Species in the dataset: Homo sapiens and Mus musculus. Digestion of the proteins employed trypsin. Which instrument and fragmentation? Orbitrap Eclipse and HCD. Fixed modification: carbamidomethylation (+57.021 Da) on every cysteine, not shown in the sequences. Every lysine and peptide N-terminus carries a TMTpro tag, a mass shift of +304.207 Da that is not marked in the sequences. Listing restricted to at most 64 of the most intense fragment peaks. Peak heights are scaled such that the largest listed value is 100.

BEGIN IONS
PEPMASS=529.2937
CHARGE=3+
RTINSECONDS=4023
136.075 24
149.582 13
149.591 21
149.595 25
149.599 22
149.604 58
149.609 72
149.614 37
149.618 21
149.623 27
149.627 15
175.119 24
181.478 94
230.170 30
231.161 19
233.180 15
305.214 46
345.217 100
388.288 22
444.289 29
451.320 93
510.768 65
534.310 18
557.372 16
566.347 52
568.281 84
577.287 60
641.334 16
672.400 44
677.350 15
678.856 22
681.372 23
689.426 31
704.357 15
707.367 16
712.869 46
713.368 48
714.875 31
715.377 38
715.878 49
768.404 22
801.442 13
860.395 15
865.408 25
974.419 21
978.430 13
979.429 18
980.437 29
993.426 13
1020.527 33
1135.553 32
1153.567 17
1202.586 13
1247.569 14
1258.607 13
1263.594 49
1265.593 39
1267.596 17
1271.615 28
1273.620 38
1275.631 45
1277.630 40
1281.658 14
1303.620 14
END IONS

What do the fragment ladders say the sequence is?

The precursor ion at m/z 529.2937 carries charge 3+, so its neutral mass is 1584.859 Da.

For the y series, read from the C-terminus and start from water plus a proton (19.018):
y1 451.320: +432.302 = K(+304.21)
y2 566.347: +115.027 = D
y3 681.372: +115.025 = D
y4 768.404: +87.032 = S
Taking the last y ion from MH+ leaves 817.46 = a gap, not read here

b series (read from the N-terminus; start 1.007, a proton):
b? 689.426: +688.419 = a gap, not read here
b? 1020.527: +331.101 = a gap, not read here
b? 1135.553: +115.026 = D
Subtract the last b ion from the whole peptide (MH+, less water): 432.30 = K(+304.21)

From b 689.426, y 768.404 and the neutral mass: 129.04 = E

These steps get as far as <688.419>ESDDK, leaving the gaps open.

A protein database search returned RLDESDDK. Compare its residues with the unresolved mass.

The gap of 688.419 is [+304.2071]-RLD, calculated 688.419.
The peptide's calculated mass is 1584.860 Da.

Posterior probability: 99%
Identified fragments:
- 231.161: b1 2+
- 305.214: cleaved tag
- 345.217: b3 2+
- 451.320: y1
- 510.768: b6 2+
- 557.372: b2-NH3
- 566.347: y2
- 568.281: b7 2+
- 672.400: b3-NH3
- 681.372: y3
- 689.426: b3
- 768.404: y4
- 801.442: b4-NH3
- 1020.527: b6
- 1135.553: b7